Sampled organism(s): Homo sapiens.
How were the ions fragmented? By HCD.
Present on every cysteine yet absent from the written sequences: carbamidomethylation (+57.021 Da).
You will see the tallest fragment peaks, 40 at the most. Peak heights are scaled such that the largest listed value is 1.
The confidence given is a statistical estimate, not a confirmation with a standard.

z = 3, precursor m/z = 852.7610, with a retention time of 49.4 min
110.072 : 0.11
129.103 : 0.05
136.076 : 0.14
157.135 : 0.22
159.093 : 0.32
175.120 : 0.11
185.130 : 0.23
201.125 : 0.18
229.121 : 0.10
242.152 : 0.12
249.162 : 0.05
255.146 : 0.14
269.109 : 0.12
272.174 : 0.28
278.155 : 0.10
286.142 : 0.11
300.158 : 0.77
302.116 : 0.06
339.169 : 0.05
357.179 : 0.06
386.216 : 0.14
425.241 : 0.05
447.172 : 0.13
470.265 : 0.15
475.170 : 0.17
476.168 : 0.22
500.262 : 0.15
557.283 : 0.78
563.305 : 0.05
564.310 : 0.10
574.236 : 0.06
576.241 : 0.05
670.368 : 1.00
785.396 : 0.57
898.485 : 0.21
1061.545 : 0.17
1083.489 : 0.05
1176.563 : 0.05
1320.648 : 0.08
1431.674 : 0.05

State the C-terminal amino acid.
R = arginine.

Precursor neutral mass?
2555.261 Da, calculated as (m/z − 1.00728) × 3.

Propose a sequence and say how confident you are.
IADLGLAVMHSQGSDYLDIGNNPR
Assignment confidence: high

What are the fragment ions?
y6 (670.368); y5 (557.283); b3 (300.158); y7 (785.396); y2 (272.174); b2 (185.130); a2 (157.135); y8 (898.485); internal-DL-CO (201.125); y9 (1061.545); y4 (500.262); b5 (470.265); Imm-Y (136.076); y3 (386.216); y2-NH3 (255.146); internal-MH (269.109); internal-GLA (242.152); internal-DLG (286.142); Imm-H (110.072); y1 (175.120); internal-DL (229.121); internal-ADLG (357.179); y10 (1176.563)

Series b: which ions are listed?
b2, b3 and b5.

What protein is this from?
Activin receptor type-1-like (ACVRL1, P37023), residues 346 to 369.